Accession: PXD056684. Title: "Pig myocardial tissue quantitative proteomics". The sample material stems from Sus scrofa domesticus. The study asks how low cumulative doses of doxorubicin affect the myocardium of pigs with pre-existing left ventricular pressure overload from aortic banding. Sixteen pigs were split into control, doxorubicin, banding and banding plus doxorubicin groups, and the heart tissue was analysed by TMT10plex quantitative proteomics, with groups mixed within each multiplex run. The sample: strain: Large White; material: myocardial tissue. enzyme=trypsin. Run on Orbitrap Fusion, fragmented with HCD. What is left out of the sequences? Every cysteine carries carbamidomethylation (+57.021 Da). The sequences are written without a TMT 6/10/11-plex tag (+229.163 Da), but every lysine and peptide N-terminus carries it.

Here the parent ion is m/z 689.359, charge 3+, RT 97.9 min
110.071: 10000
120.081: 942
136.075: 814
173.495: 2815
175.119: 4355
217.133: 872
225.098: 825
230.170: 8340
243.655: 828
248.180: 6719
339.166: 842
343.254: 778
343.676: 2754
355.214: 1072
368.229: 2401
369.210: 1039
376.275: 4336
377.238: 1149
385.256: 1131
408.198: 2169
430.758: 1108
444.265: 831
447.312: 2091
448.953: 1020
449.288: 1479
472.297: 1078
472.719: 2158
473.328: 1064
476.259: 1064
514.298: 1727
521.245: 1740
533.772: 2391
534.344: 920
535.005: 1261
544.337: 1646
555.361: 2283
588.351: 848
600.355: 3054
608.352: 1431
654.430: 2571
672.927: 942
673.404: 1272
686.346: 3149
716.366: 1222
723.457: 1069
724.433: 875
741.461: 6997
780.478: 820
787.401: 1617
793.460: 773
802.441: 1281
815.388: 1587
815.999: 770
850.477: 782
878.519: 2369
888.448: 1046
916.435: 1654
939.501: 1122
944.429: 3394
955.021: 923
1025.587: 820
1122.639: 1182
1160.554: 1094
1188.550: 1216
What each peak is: y1+ +R = 175.119; y3+ +PI = 385.256; y5+ +GL = 555.361; y6+ +V = 654.430; y7+ +S = 741.461; y8+ +H = 878.519; y9+ +F = 1025.587; y10+ +P = 1122.639; b1+ +F = 377.238; b2+ +H = 514.298; b4+ +GD = 686.346; b4++ = 343.676; b5+ +E = 815.388; b5++ = 408.198; b6+ +E = 944.429; b6++ = 472.719; b7++ +P = 521.245; b8+ +F = 1188.550; y3-NH3+ = 368.229; y7-H2O+ = 723.457; y7-NH3+ = 724.433; y8-H2O++ = 430.758; a6+ = 916.435; a8+ = 1160.554; HS internal = 225.098; imm. H = 110.071; imm. F = 120.081; tag ion = 230.170
Assignment: FHGDEEPFHSVGLPIR
Assignment confidence: 99%
PTMs: only the fixed ones | Formula: C92[13C]4H141N24[15N]O26 | Calculated mass: 2065.0584 Da | Bond coverage: 12 of 15 | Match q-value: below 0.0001 | Neutral mass: 2065.055 Da | Order not fixed by the main ion series: G3-D4, G12-L13, P14-I15